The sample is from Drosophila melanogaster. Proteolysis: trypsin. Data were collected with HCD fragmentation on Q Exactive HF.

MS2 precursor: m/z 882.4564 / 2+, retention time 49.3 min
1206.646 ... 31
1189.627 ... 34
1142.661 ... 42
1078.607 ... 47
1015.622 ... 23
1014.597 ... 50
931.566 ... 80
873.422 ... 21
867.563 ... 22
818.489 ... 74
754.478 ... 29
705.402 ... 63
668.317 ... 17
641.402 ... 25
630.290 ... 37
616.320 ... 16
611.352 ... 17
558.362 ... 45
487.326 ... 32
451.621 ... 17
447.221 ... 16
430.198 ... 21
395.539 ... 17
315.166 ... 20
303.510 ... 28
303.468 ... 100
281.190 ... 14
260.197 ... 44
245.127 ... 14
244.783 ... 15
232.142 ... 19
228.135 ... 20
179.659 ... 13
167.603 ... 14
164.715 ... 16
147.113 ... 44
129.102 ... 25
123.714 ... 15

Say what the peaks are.
y1-18 at 129.102 | y1 at 147.113 | b3 at 228.135 | y2 at 260.197 | b4 at 315.166 | b5 at 430.198 | y4 at 487.326 | y5 at 558.362 | y6-64 at 641.402 | y6 at 705.402 | y7 at 818.489 | y8 at 931.566 | y9 at 1078.607 | y10-64 at 1142.661 | y10-17 at 1189.627 | y10 at 1206.646

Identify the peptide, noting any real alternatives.
AGVSDQQM[+15.9949]LLM[+15.9949]ANIIK, probability 99%

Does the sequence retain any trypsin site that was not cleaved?
No.

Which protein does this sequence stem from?
Protein purity of essence (poe, Q9VLT5), residues 649 to 664.

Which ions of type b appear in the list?
b3, b4 and b5.

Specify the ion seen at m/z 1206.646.
The identity of the m/z 1206.646 peak is y10: the last 10 residues (QMLLMANIIK), charge 1+.